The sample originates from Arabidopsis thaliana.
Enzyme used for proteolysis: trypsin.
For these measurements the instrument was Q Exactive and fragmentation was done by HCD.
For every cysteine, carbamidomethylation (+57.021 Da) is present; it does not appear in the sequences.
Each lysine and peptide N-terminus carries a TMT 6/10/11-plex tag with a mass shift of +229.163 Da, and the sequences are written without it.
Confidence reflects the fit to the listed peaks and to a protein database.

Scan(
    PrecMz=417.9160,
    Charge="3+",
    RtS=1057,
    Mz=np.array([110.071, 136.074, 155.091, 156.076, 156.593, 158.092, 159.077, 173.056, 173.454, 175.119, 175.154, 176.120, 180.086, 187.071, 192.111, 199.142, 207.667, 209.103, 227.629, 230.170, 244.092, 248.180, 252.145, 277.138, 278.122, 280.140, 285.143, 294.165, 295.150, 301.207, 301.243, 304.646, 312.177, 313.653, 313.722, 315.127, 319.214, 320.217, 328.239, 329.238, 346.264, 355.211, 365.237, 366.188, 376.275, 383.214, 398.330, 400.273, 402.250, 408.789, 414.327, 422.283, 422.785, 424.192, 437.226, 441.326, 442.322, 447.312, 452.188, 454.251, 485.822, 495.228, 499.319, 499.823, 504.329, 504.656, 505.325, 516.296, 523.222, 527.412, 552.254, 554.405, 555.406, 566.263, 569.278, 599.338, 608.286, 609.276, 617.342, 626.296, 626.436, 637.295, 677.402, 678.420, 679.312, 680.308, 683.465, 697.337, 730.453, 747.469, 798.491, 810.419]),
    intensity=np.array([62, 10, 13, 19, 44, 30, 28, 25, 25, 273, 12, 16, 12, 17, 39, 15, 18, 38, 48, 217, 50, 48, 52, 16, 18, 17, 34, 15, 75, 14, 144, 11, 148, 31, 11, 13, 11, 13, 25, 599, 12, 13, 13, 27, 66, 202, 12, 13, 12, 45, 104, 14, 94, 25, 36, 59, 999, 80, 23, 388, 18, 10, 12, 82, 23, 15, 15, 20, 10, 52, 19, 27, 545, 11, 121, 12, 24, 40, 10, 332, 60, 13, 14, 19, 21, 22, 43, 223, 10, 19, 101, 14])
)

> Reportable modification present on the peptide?
No.

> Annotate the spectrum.
442.322 b2, 329.238 b1, 555.406 b3, 454.251 y4, 626.296 y6, 175.119 y1, 697.337 y7, 230.170 whole tag, 383.214 y3, 312.177 y2, 301.243 a1, 569.278 y5, 414.327 a2, 798.491 b6, 295.150 y2-NH3, 110.071 H immonium, 527.412 a3, 244.092 internal AGD, 227.629 y4++, 156.593 y2++, 683.465 b5, 609.276 y6-NH3, 192.111 y3++, 209.103 internal AH, 437.226 y4-NH3, 285.143 y5++, 313.653 y6++, 158.092 y1-NH3, 159.077 internal DA-CO, 366.188 y3-NH3, 173.056 internal GD, 608.286 y6-H2O, 680.308 y7-NH3, 552.254 y5-NH3, 187.071 internal DA, 280.140 internal AAH, 176.120 y1 13C, 294.165 y2-H2O, 810.419 y8, 315.127 internal AGDA, 304.646 y6-H2O++

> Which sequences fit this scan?
VILAGDAAHR
Probability: 0.99

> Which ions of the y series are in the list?
y1, y2, y3, y4, y5, y6, y7 and y8.